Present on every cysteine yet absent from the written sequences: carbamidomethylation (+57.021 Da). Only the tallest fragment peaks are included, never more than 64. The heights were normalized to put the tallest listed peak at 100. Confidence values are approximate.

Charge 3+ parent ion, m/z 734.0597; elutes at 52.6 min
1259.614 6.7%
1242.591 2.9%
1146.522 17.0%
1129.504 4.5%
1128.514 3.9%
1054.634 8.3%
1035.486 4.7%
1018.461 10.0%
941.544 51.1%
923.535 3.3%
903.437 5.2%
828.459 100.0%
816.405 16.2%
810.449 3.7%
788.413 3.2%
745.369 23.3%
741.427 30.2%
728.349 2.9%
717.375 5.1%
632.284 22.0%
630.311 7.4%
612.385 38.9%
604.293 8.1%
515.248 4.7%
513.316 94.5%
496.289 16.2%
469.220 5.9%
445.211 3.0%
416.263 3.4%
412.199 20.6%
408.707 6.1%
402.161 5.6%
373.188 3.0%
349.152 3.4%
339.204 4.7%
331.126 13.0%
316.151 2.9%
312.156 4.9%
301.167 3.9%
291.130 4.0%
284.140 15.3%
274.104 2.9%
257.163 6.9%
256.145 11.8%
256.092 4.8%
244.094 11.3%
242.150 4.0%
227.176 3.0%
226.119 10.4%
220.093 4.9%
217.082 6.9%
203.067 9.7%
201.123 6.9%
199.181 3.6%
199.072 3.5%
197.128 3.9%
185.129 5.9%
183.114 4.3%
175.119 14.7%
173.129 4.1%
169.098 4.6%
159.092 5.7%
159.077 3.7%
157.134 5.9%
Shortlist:
1) PWQGYLASDQLLSEVPQLR | high, 99%
Mods: none
Molecular formula: C100H154N26O30
Calculated mass: 2199.1324 Da
Matched intensity: 93%
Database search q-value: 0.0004
Residues the ladder does not order: P1-W2, Q17-L18
Ion assignments: 157.134 -> int. LA-CO | 159.077 -> int. AS | 159.092 -> immonium W | 173.129 -> int. LS-CO | 175.119 -> y1 | 183.114 -> int. LS-H2O | 185.129 -> int. LA | 197.128 -> int. VP | 199.072 -> int. SE-H2O | 199.181 -> int. LL-CO | 201.123 -> int. LS | 203.067 -> int. SD | 217.082 -> int. SE | 226.119 -> int. PQ | 227.176 -> int. LL | 242.150 -> int. QL | 244.094 -> int. DQ | 256.092 -> int. ASD-H2O | 256.145 -> a2 | 257.163 -> y4++ | 274.104 -> int. ASD | 284.140 -> b2 | 316.151 -> int. SEV | 331.126 -> int. SDQ | 339.204 -> int. PQL | 349.152 -> int. QGY | 402.161 -> int. ASDQ | 412.199 -> b3 | 416.263 -> y3 | 469.220 -> b4 | 496.289 -> y4-NH3 | 513.316 -> y4 | 604.293 -> a5 | 612.385 -> y5 | 632.284 -> b5 | 717.375 -> a6 | 728.349 -> b6-NH3 | 741.427 -> y6 | 745.369 -> b6 | 788.413 -> a7 | 810.449 -> y7-H2O | 816.405 -> b7 | 828.459 -> y7 | 903.437 -> b8 | 923.535 -> y8-H2O | 941.544 -> y8 | 1018.461 -> b9 | 1054.634 -> y9 | 1128.514 -> b10-H2O | 1129.504 -> b10-NH3 | 1146.522 -> b10 | 1242.591 -> b11-NH3 | 1259.614 -> b11

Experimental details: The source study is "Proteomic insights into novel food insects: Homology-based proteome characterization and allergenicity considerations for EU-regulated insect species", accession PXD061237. Sample conditions: material: dried whole insect powder. Proteins were cut into peptides with trypsin. Mass spectrometer used: Q Exactive HF.